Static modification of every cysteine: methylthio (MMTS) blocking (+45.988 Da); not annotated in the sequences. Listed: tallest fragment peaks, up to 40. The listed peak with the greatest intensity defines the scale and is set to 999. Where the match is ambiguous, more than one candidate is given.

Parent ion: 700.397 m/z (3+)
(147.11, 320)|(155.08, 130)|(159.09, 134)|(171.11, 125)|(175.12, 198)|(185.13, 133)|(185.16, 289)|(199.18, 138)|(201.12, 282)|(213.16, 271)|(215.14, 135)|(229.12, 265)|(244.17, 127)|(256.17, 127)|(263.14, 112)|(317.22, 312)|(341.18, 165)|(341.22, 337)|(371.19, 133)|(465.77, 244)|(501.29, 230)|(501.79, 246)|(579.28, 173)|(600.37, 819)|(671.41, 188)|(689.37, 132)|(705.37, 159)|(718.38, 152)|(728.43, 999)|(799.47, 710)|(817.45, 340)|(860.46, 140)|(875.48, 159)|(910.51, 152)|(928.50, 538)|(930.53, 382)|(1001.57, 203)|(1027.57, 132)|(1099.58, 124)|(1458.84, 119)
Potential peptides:
1. LVQIEYALAAVEAGAPSVGIK - 99%
Modified residues: none | Monoisotopic mass: 2098.1674 Da | Matched intensity: 64% | Source protein: Proteasome subunit alpha type-2 (LOC103512444, A0A1S3D6N8) | Location: 32-52 | Protein's organism: Diaphorina citri | Neutral mass: 2098.169 Da
Identified fragments:
- 728.43: y8
- 600.37: y6
- 799.47: y9
- 930.53: b8
- 817.45: b7
- 341.22: b3
- 147.11: y1
- 317.22: y3
- 185.16: a2
- 201.12: int(VE-CO)
- 213.16: b2
- 229.12: int(VE)
- 1001.57: b9
- 671.41: y7
- 341.18: int(PSVG)
- 185.13: int(AL)
- 371.19: int(QIE)
- 256.17: int(ALA)
- 171.11: int(AV)

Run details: The specimen is from Diaphorina citri. Peptides were produced with trypsin as the protease. Run on Q Exactive.